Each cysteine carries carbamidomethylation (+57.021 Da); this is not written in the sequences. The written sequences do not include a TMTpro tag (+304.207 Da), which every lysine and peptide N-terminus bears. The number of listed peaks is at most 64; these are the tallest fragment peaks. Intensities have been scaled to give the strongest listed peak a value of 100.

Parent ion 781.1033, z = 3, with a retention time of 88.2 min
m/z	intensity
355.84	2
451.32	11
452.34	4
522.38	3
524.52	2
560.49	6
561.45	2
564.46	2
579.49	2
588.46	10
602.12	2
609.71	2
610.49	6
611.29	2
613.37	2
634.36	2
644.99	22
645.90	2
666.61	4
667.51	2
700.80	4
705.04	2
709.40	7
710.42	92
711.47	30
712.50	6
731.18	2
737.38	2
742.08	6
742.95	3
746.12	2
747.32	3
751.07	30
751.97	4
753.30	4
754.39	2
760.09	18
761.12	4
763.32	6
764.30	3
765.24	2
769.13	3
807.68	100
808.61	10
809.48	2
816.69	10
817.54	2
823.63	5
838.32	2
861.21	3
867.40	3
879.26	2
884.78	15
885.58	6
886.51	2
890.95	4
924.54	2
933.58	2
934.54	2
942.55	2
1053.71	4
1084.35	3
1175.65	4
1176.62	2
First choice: TLDLGENQLETLPPDLLR
Confidence: 0.99
Also possible: none close
Modifications: only the fixed ones
Monoisotopic mass: 2340.2861 Da
Error: +0.8 ppm
Matched intensity: 67%
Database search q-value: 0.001
From protein: Leucine-rich alpha-2-glycoprotein (LRG1, P02750)
Protein's organism: Homo sapiens
Measured neutral mass: 2340.288 Da
Residues whose order the peaks leave open: T1-D3, L4-E6, N7-Q8, P13-L17
Fragment assignments:
ion	m/z
b12-H2O 2+	807.68
y6	710.42
b11-H2O 2+	751.07
y6 iso1	711.47
b9 2+	644.99
b11 2+	760.09
b8 2+	588.46
b12 2+	816.69
b10 2+	709.40
y7	823.63
b8	1175.65
y9	1053.71
b17 2+	1084.35
y8	924.54
b6	933.58
b3	634.36
b8 iso1	1176.62

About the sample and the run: Sample origin: Homo sapiens. The study tested whether extending the post-mortem interval from 12 to 18 hours changes transcript and protein abundance in human donor retinas. Paired eyes from 7 donors were used: the right eye retina was preserved at 12 hours and the left eye at 18 hours. Proteins were measured by TMTpro 16-plex quantitative proteomics, with all samples in one multiplex split into high-pH fractions. Conditions of this sample: material: retina (macular punch inferior to fovea); mixed in multiplex: post-mortem interval 12 h and 18 h, 7 donors; fraction: high pH fraction 23% acetonitrile. Digestion protease: trypsin. The measurements used Orbitrap Eclipse as the mass spectrometer and CID for fragmentation. Fragments were measured at unit resolution, so match them within 0.5 m/z.